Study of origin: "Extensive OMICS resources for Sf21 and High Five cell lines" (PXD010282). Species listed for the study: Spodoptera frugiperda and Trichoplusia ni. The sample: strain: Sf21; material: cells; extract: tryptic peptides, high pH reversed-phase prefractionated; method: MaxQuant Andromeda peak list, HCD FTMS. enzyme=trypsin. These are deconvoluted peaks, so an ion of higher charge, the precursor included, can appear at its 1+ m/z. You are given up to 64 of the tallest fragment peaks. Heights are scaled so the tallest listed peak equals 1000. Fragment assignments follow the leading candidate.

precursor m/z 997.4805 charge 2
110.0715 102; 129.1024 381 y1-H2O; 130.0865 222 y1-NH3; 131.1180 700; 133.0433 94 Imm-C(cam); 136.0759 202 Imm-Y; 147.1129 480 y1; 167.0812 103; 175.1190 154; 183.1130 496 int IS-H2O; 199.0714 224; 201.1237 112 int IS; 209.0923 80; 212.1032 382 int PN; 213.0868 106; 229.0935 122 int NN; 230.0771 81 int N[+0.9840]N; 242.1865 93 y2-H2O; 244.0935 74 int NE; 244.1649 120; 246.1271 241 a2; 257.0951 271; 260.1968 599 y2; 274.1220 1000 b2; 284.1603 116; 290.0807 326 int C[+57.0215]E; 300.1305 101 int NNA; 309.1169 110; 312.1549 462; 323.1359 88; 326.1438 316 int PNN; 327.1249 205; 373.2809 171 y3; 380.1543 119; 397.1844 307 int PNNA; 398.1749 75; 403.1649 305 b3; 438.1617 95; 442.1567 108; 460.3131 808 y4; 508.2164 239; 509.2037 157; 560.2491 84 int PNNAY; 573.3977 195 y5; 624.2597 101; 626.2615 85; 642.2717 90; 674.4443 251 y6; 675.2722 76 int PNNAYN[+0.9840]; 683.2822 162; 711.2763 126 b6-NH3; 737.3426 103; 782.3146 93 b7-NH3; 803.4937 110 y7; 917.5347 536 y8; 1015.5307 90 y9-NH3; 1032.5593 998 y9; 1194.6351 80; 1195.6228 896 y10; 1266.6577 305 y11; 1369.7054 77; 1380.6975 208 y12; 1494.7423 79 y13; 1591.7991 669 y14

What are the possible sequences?
LC[+57.0215]EPNNAYN[+0.9840]NETISILK - 95%

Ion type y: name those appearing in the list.
y1, y2, y3, y4, y5, y6, y7, y8, y9, y10, y11, y12, y13 and y14.

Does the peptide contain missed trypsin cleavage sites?
Zero.

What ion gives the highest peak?
The annotation at m/z 274.1220 is b2, which stands for the first 2 residues (LC), charge 1+.